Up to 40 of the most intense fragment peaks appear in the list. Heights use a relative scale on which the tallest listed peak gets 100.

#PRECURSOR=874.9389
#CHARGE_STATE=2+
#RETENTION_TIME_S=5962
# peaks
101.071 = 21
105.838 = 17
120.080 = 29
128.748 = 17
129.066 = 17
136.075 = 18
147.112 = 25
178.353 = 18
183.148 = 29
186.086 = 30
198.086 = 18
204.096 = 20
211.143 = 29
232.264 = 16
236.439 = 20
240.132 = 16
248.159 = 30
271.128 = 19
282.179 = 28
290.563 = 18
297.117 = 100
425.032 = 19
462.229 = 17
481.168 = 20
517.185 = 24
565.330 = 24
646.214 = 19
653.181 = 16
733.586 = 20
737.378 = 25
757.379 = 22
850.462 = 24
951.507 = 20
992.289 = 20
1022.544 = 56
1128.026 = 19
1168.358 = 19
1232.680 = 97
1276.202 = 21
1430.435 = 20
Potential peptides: {"EGQSDPLATIGDGFLTK": "near certain, 99%"}
Elemental formula: C76H121N19O28; Matched intensity: 57%; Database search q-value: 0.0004; Protein's organism: Brugia malayi; Neutral mass: 1747.863 Da
Assignments: 297.117: b3-H2O+; 1232.680: y12+; 1022.544: y10+; 186.086: internal GQ; 248.159: y2+; 183.148: internal PL-CO; 120.080: imm(F); 211.143: internal PL; 282.179: internal PLA; 147.112: y1+; 737.378: y7+; 850.462: y8+; 517.185: b5+; 565.330: y5+; 101.071: imm(Q); 951.507: y9+

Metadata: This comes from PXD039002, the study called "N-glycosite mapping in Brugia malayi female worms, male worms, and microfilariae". The sample originates from Brugia malayi. Recorded for this sample: material: whole worms; time: adult female; treatment: PNGase F deglycosylation in 18O water; extract: total tryptic peptides (no enrichment). Digestion was done with trypsin. Measured on Q Exactive (HCD).